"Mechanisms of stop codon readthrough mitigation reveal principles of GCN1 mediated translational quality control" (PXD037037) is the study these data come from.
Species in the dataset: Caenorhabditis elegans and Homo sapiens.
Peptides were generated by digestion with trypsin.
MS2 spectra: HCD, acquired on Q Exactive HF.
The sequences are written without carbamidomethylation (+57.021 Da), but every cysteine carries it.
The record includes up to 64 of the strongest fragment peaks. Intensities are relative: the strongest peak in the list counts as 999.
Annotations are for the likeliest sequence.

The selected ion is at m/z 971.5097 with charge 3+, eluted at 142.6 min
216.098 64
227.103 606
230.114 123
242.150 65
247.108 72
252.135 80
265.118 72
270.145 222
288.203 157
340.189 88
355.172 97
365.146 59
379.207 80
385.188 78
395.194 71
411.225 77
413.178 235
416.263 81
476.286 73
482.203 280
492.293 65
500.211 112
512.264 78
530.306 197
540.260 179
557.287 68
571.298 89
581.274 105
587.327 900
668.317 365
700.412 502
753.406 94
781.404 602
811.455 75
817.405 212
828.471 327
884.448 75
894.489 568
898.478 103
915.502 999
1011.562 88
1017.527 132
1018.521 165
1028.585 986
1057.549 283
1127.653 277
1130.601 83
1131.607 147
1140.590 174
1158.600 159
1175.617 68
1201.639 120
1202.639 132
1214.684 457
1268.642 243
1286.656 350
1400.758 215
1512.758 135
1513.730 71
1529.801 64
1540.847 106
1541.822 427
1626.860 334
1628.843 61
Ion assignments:
* 216.098 = int SQ
* 227.103 = int PE
* 230.114 = int TQ
* 242.150 = int QI
* 247.108 = int YT-H2O
* 265.118 = int YT
* 288.203 = y2
* 379.207 = int LHQ
* 385.188 = b4-H2O
* 416.263 = y3
* 492.293 = int LHQI
* 500.211 = int PEWS
* 512.264 = a5
* 530.306 = y4
* 540.260 = b5
* 587.327 = y5
* 668.317 = b6
* 700.412 = y6
* 753.406 = a7
* 781.404 = b7
* 828.471 = y7
* 894.489 = b8
* 898.478 = y8-NH3
* 915.502 = y8
* 1011.562 = y9-NH3
* 1028.585 = y9
* 1057.549 = b9
* 1127.653 = y10
* 1130.601 = a10
* 1140.590 = b10-H2O
* 1158.600 = b10
* 1214.684 = y11
* 1268.642 = b11-H2O
* 1286.656 = b11
* 1400.758 = y12
* 1512.758 = b13
* 1529.801 = y13
* 1626.860 = y14
Best match: MSALHQIIYTQPEWSVLSQIGNQLR
Match probability: 99%
Modifications: none
Chemical formula: C130H206N36O38S
Cleavages seen: 19 of 24
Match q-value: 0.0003
Taxon: Caenorhabditis elegans
Neutral mass: 2911.507 Da